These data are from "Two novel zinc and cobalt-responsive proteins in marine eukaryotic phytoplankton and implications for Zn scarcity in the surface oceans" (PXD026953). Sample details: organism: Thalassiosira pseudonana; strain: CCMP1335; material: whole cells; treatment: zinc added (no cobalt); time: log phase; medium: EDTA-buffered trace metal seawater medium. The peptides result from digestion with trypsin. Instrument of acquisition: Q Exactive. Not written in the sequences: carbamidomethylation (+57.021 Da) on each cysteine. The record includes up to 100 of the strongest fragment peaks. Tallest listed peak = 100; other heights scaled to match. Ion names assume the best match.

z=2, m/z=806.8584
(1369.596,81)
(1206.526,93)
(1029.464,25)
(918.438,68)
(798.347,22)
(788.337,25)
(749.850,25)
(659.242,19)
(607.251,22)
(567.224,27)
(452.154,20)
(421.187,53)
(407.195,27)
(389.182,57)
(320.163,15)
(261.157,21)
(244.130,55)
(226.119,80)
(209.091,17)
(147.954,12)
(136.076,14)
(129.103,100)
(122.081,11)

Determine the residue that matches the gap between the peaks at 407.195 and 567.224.
Delta = 160.029; match: cysteine (C) with carbamidomethylation (residue mass 160.031).

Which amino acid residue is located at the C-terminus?
Lysine, i.e. K.

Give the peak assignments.
mz,ion
261.157,y2 +NK
421.187,y3 +C
607.251,y5 +GE
918.438,y8 +LPT
1206.526,y10 +CQ
1369.596,y11 +Y
244.130,b2 +DK
407.195,b3 +Y
567.224,b4 +C
129.103,y1-H2O
1029.464,y9-NH3
226.119,b2-H2O
389.182,b3-H2O
798.347,precursor-NH3++
659.242,int PTGECN
136.076,Y immonium

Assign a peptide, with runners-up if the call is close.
{"DKYCQLPTGECNK": "98%"}

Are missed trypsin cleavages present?
Yes: after K2 (1 in all).

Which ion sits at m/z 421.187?
Identity of m/z 421.187: y3 - the last 3 residues (CNK), charge 1+.